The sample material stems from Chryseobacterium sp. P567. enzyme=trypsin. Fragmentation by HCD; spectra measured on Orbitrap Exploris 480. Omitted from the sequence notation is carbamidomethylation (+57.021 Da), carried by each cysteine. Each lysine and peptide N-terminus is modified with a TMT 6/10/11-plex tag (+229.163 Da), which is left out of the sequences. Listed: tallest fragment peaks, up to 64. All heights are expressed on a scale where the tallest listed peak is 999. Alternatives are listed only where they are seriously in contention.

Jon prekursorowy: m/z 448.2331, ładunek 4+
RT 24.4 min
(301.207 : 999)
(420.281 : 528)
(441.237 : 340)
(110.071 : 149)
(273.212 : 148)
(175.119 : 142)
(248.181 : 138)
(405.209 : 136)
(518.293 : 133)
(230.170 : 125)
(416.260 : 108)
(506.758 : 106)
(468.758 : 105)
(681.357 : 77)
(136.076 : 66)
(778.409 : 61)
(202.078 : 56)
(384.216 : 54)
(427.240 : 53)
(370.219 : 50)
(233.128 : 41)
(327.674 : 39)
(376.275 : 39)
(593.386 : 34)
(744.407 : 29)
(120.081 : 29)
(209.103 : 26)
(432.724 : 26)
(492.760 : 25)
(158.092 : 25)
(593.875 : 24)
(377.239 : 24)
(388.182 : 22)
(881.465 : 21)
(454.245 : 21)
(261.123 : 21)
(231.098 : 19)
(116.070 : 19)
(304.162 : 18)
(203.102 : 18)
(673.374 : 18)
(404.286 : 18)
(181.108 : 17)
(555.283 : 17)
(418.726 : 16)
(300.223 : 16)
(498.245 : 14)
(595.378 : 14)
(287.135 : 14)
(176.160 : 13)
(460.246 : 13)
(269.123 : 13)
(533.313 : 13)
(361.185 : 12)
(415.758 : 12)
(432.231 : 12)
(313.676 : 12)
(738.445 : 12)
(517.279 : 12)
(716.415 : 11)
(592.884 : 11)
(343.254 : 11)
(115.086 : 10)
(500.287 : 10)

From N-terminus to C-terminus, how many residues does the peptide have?
It has 13 residues.

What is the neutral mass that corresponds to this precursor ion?
1788.903 Da, from (m/z − 1.00728) × 4.

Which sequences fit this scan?
1. HASELNMPYITER (0.98)

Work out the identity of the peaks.
imm. H = 110.071, imm. Y = 136.076, y1-NH3 = 158.092, y1 = 175.119, cleaved tag = 230.170, y2-NH3 = 287.135, y2 = 304.162, b4++ = 327.674, b5++ = 384.216, y3-NH3 = 388.182, y3 = 405.209, b6-H2O++ = 432.231, b6-NH3++ = 432.724, b6++ = 441.237, b7-NH3++ = 498.245, y4-H2O = 500.287, b7++ = 506.758, y4 = 518.293, b8++ = 555.283, y5 = 681.357, y6 = 778.409, b6 = 881.465